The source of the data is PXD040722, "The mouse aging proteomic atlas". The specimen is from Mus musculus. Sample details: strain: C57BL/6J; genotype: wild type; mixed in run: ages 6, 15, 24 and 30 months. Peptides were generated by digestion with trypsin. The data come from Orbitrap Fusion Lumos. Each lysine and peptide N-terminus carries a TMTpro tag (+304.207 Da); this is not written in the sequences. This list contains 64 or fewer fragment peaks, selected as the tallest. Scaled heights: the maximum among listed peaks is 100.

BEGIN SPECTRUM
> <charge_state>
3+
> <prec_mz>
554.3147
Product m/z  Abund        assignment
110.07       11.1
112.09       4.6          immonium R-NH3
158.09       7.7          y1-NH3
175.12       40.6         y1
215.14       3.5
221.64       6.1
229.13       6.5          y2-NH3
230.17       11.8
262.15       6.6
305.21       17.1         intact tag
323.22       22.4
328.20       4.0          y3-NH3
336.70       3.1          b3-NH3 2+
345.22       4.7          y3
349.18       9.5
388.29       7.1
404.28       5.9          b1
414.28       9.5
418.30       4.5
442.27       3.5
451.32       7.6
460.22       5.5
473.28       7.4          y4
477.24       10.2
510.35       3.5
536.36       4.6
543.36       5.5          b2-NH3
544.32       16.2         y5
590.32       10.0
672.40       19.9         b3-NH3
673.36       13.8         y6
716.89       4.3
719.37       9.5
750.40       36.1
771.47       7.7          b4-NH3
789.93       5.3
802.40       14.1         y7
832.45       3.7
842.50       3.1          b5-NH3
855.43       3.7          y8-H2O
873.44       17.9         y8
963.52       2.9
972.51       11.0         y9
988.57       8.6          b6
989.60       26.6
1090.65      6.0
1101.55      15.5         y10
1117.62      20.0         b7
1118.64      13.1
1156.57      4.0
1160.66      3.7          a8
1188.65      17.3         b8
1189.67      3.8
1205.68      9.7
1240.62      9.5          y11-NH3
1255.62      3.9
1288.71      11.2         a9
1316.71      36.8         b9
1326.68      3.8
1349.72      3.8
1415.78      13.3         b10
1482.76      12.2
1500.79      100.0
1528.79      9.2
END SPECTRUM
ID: VREVAEEAQVAR
Conf.: confident
Modifications: only the fixed ones; Elemental formula: C64[13C]7H122N20[15N]2O23; Error: -0.4 ppm; Cleavages seen: 11 of 11